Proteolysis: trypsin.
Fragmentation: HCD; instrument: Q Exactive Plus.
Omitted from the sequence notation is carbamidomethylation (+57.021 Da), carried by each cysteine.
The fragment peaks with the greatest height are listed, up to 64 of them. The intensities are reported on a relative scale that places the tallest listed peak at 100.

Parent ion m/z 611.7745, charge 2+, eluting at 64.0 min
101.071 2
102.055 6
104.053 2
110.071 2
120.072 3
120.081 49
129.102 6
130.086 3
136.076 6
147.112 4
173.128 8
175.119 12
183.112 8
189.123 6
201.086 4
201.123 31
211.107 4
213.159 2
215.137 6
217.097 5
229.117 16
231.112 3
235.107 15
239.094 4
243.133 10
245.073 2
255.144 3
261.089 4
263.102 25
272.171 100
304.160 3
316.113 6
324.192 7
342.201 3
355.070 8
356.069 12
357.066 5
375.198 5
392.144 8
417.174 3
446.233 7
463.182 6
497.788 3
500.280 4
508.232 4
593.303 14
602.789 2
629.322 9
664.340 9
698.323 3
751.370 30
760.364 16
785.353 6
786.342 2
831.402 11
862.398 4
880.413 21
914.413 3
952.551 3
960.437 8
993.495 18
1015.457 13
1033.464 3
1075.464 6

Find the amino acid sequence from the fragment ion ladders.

The precursor m/z of 611.7745 at charge 2+ translates to a neutral mass of 1221.534 Da.

Reading the y ions from the C-terminus, with water plus a proton (19.018) as the start:
y1 175.119: +156.101 = R
y2 272.171: +97.052 = P
y4 500.280: +228.109 = perhaps D + L/I, or E + V, or M + P (order unknown)
y5 629.322: +129.042 = E
y6 760.364: +131.042 = M
y7 831.402: +71.038 = A
y8 960.437: +129.035 = E
y9 1075.464: +115.027 = D
Step from the last y ion to MH+: 147.08 = F

Start at 1.007 (a proton) and follow the b series from the N-terminus:
b2 263.102: +262.095 = perhaps D + F, or M + M (order unknown)
b3 392.144: +129.042 = E
b4 463.182: +71.038 = A

Result: FDEAME{228.109}PR, incomplete where a mass is shown.

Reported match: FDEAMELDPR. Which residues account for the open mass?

- LD: calculated 228.111, observed 228.109
The peptide's calculated mass is 1221.534 Da.

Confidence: very high, 99%
Fragment annotation: y2 272.171 | F immonium 120.081 | internal LD-CO 201.123 | b2 263.102 | internal LD 229.117 | y6 760.364 | a2 235.107 | y1 175.119 | y7 831.402 | internal EL 243.133 | y5 629.322 | b3 392.144 | y8 960.437 | b4 463.182 | internal EL-CO 215.137 | y9 1075.464 | internal DEA 316.113 | E immonium 102.055 | y4 500.280 | internal EA 201.086 | internal ME 261.089 | y2-NH3 255.144 | M immonium 104.053